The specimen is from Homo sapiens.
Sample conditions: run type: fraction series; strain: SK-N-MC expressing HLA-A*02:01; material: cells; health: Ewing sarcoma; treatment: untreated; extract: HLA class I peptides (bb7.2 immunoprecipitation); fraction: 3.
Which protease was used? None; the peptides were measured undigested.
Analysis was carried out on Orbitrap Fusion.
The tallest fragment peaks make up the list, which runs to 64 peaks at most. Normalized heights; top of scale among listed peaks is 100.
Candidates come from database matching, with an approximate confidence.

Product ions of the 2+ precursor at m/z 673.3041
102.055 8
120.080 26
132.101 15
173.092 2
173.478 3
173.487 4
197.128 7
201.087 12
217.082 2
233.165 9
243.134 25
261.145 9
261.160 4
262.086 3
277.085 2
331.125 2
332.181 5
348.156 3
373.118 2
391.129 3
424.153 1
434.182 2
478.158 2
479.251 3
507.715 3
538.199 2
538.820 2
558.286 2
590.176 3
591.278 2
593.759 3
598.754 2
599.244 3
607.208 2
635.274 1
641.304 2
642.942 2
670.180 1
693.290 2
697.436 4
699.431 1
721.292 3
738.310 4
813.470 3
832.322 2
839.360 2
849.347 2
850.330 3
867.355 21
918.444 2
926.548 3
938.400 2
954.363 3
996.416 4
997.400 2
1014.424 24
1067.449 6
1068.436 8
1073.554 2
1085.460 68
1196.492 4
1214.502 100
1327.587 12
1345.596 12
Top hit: FLSENM[Oxidation]EFAEL
Est. probability: 0.99
Modifications: oxidation on M6 | Molecular formula: C60H88N12O21S | Precursor mass error: +2.1 ppm | Bond coverage: 7 of 10 | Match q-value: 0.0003 | Source protein: Methylcrotonoyl-CoA carboxylase subunit alpha, mitochondrial (MCCC1, Q96RQ3) | Organism: Homo sapiens | Neutral mass: 1344.594 Da | Residues whose order the peaks leave open: F1-L2, S3-N5
Peak labels:
102.055 8 immonium E
120.080 26 immonium F
132.101 15 y1
173.092 2 internal-AE-CO
173.478 3 ?
173.487 4 ?
197.128 7 ?
201.087 12 internal-AE
217.082 2 internal-SE
233.165 9 a2
243.134 25 y2-H2O
261.145 9 y2
261.160 4 b2
262.086 3 internal-NM[Oxidation]
277.085 2 internal-M[Oxidation]E
331.125 2 internal-SEN
332.181 5 y3
348.156 3 internal-EFA
373.118 2 internal-ENM[Oxidation]-H2O
391.129 3 internal-ENM[Oxidation]
424.153 1 internal-M[Oxidation]EF
434.182 2 ?
478.158 2 internal-SENM[Oxidation]
479.251 3 y4
507.715 3 ?
538.199 2 internal-NM[Oxidation]EF
538.820 2 ?
558.286 2 ?
590.176 3 ?
591.278 2 b5
593.759 3 ?
598.754 2 ?
599.244 3 ?
607.208 2 ?
635.274 1 ?
641.304 2 prec-CH4SO++
642.942 2 ?
670.180 1 ?
693.290 2 ?
697.436 4 ?
699.431 1 ?
721.292 3 b6-NH3
738.310 4 b6
813.470 3 ?
832.322 2 ?
839.360 2 a7
849.347 2 b7-H2O
850.330 3 b7-NH3
867.355 21 b7
918.444 2 ?
926.548 3 ?
938.400 2 ?
954.363 3 ?
996.416 4 b8-H2O
997.400 2 b8-NH3
1014.424 24 b8
1067.449 6 b9-H2O
1068.436 8 b9-NH3
1073.554 2 ?
1085.460 68 b9
1196.492 4 b10-H2O
1214.502 100 b10
1327.587 12 ?
1345.596 12 prec